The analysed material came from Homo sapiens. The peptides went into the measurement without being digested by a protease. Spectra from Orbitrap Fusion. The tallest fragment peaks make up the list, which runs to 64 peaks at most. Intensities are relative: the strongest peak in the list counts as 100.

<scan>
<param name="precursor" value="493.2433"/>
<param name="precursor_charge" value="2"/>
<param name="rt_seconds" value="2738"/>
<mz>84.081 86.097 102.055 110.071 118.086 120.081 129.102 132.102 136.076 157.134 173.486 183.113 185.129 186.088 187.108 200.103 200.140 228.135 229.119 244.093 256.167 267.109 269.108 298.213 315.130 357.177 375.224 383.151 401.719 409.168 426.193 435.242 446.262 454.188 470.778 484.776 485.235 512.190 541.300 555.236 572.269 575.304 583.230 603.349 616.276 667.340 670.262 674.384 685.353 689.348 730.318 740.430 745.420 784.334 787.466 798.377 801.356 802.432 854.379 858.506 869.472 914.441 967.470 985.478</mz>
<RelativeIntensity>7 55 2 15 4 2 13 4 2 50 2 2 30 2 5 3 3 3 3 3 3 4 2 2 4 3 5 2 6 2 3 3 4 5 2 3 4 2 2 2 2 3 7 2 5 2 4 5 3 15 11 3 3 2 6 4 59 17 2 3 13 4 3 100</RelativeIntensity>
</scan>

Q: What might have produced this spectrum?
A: ALANMHESL
Conf.: 99%

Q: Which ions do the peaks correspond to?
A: 132.102 (y1); 485.235 (y4); 616.276 (y5); 730.318 (y6); 801.356 (y7); 914.441 (y8); 185.129 (b2); 256.167 (b3); 854.379 (b8); 784.334 (y7-NH3); 157.134 (a2); 985.478 (prec); 186.088 (internal AN); 267.109 (internal HE); 269.108 (internal MH); 383.151 (internal NMH); 454.188 (internal ANMH); 512.190 (internal NMHE); 86.097 (imm(L/I)); 102.055 (imm(E)); 110.071 (imm(H))
Another precursor seems to contribute: ALLNEAKEV, 2+, precursor 493.78. Ions: 118.086 (y1); 298.213 (b3); 375.224 (y3); 446.262 (y4); 541.300 (b5); 575.304 (y5); 689.348 (y6); 740.430 (b7); 802.432 (y7); 869.472 (b8)